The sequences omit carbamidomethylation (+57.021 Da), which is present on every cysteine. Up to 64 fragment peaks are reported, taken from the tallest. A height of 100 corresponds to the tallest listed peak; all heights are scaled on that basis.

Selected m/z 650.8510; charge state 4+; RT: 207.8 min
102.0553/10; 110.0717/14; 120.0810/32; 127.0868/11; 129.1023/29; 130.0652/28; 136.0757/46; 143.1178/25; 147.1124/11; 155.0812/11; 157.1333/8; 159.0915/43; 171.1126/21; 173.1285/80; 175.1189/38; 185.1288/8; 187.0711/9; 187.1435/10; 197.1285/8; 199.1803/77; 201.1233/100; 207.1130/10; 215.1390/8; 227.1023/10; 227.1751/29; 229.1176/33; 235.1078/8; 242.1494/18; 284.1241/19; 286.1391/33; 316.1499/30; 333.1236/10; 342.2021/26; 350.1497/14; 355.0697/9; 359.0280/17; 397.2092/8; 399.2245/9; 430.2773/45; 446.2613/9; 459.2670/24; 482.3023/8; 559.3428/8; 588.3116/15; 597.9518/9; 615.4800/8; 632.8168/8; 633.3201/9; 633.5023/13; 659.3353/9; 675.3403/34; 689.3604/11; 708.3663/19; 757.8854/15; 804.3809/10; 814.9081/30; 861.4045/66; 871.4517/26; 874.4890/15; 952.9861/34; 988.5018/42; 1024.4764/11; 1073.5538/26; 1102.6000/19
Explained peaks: y1 +R at 175.1189, y4 +IAA at 430.2773, y6 +YD at 708.3663, y11²⁺ at 632.8168, y12²⁺ +L at 689.3604, y13²⁺ +H at 757.8854, y14²⁺ +N at 814.9081, y15²⁺ +I at 871.4517, y16²⁺ +Y at 952.9861, y17²⁺ +A at 988.5018, y17³⁺ at 659.3353, y19²⁺ +GL at 1073.5538, b2 +IL at 227.1751, b3 +D at 342.2021, a2 at 199.1803, internal GLA at 242.1494, internal DIG at 286.1391, internal LDIG at 399.2245, immonium E at 102.0553, immonium H at 110.0717, immonium Y at 136.0757, y11²⁺ isotope at 633.3201
Shortlist: {"ILDIGLAYINHLVERGDYDIAAR": "99%"}
Mods: none
Formula: C117H186N32O35
Calculated mass: 2599.3758 Da
Error: -0.4 ppm
Bonds covered: 13 of 22
Protein match: Vacuolar protein sorting-associated protein 41 homolog (VPS41, P49754)
Taxon: Homo sapiens
Precursor neutral mass: 2599.375 Da
Stretches of unproven order: G5-L6, V13-D17, Y18-D19, I20-A22

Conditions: The sample material stems from Homo sapiens. The study maps proteome changes in primary human peripheral blood mononuclear cells upon inflammatory stimulation and subsequent dexamethasone treatment. This dataset holds the nuclear protein fraction of untreated control cells from three donors, each split into four fractions and measured twice. Enzyme used for proteolysis: trypsin. Method used for fragmentation: HCD.